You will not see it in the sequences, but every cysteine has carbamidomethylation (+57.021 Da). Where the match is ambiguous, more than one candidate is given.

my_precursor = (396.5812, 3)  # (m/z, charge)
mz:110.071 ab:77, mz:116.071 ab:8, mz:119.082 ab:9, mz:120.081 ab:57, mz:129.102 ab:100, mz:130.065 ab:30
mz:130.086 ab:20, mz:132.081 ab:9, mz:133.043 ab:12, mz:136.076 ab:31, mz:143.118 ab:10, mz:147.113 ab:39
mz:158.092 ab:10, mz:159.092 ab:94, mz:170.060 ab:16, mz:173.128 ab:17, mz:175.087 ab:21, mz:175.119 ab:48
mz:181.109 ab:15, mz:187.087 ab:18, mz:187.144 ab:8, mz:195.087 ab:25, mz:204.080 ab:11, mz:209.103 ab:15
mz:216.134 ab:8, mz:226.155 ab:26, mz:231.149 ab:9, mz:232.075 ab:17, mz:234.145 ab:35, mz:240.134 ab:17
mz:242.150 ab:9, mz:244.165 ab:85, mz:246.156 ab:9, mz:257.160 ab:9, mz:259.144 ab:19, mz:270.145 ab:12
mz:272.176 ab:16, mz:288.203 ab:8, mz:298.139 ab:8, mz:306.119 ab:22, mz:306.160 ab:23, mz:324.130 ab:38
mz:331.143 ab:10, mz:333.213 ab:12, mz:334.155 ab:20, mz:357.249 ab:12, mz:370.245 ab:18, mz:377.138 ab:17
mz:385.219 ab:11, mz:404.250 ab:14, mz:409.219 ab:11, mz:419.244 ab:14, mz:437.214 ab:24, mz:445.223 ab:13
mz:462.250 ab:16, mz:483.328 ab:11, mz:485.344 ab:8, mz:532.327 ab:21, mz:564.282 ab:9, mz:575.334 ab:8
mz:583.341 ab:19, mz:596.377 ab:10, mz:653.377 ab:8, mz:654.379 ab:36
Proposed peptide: KFWIQKLPK [99%]
PTMs: none | Formula: C60H94N14O11 | Precursor error: -0.7 ppm | Matched intensity: 39% | Backbone bonds with an ion: 6 of 8 | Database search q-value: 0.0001 | Measured neutral mass: 1186.722 Da | Residues the ladder does not order: K1-W3
Fragment annotation:
mz:110.071 ab:77 = ?, mz:116.071 ab:8 = ?, mz:119.082 ab:9 = ?, mz:120.081 ab:57 = imm F, mz:129.102 ab:100 = y1-H2O, mz:130.065 ab:30 = ?
mz:130.086 ab:20 = y1-NH3, mz:132.081 ab:9 = ?, mz:133.043 ab:12 = ?, mz:136.076 ab:31 = ?, mz:143.118 ab:10 = ?, mz:147.113 ab:39 = y1
mz:158.092 ab:10 = ?, mz:159.092 ab:94 = imm W, mz:170.060 ab:16 = ?, mz:173.128 ab:17 = ?, mz:175.087 ab:21 = ?, mz:175.119 ab:48 = ?
mz:181.109 ab:15 = ?, mz:187.087 ab:18 = ?, mz:187.144 ab:8 = ?, mz:195.087 ab:25 = ?, mz:204.080 ab:11 = ?, mz:209.103 ab:15 = ?
mz:216.134 ab:8 = ?, mz:226.155 ab:26 = y2-H2O, mz:231.149 ab:9 = ?, mz:232.075 ab:17 = ?, mz:234.145 ab:35 = ?, mz:240.134 ab:17 = ?
mz:242.150 ab:9 = ?, mz:244.165 ab:85 = y2, mz:246.156 ab:9 = ?, mz:257.160 ab:9 = ?, mz:259.144 ab:19 = b2-NH3, mz:270.145 ab:12 = ?
mz:272.176 ab:16 = ?, mz:288.203 ab:8 = ?, mz:298.139 ab:8 = ?, mz:306.119 ab:22 = ?, mz:306.160 ab:23 = ?, mz:324.130 ab:38 = ?
mz:331.143 ab:10 = ?, mz:333.213 ab:12 = ?, mz:334.155 ab:20 = ?, mz:357.249 ab:12 = y3, mz:370.245 ab:18 = int IQK, mz:377.138 ab:17 = ?
mz:385.219 ab:11 = ?, mz:404.250 ab:14 = ?, mz:409.219 ab:11 = ?, mz:419.244 ab:14 = ?, mz:437.214 ab:24 = ?, mz:445.223 ab:13 = b3-NH3
mz:462.250 ab:16 = b3, mz:483.328 ab:11 = int IQKL, mz:485.344 ab:8 = y4, mz:532.327 ab:21 = ?, mz:564.282 ab:9 = ?, mz:575.334 ab:8 = b4
mz:583.341 ab:19 = ?, mz:596.377 ab:10 = y5-NH3, mz:653.377 ab:8 = ?, mz:654.379 ab:36 = ?

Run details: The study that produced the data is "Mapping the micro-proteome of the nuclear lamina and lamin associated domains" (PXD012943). The analysed material came from Mus musculus. Peptides were produced with trypsin as the protease. MS2 spectra: HCD, acquired on LTQ Orbitrap.